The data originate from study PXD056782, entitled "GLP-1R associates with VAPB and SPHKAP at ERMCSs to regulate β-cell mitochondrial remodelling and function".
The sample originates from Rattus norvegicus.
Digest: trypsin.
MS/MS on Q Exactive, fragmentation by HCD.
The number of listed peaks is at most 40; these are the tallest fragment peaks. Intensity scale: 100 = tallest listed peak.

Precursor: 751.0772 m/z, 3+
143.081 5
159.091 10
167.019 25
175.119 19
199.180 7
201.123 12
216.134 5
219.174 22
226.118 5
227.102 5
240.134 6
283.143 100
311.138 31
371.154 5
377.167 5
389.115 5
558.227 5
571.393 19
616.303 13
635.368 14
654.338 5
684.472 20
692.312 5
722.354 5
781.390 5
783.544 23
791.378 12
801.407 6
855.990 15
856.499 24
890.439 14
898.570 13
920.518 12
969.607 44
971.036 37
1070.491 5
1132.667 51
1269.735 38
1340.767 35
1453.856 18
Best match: YFTEGTVLAHYADVLGLLLR (confidence 0.99)
Calculated monoisotopic mass: 2250.2049 Da
Error: +2.2 ppm
Organism: Rattus norvegicus
Precursor neutral mass: 2250.210 Da
Order not fixed by the main ion series: Y1-F2, G5-V7, G16-L19
Identified fragments:
143.081 5 ?
159.091 10 ?
167.019 25 ?
175.119 19 y1
199.180 7 ?
201.123 12 TV internal
216.134 5 ?
219.174 22 ?
226.118 5 ?
227.102 5 ?
240.134 6 ?
283.143 100 a2
311.138 31 b2
371.154 5 ?
377.167 5 ?
389.115 5 ?
558.227 5 ?
571.393 19 y5
616.303 13 ?
635.368 14 y11++
654.338 5 ?
684.472 20 y6
692.312 5 ?
722.354 5 ?
781.390 5 ?
783.544 23 y7
791.378 12 ?
801.407 6 ?
855.990 15 y16++
856.499 24 y16++ 13C
890.439 14 ?
898.570 13 y8
920.518 12 y17++
969.607 44 y9
971.036 37 y18++
1070.491 5 ?
1132.667 51 y10
1269.735 38 y11
1340.767 35 y12
1453.856 18 y13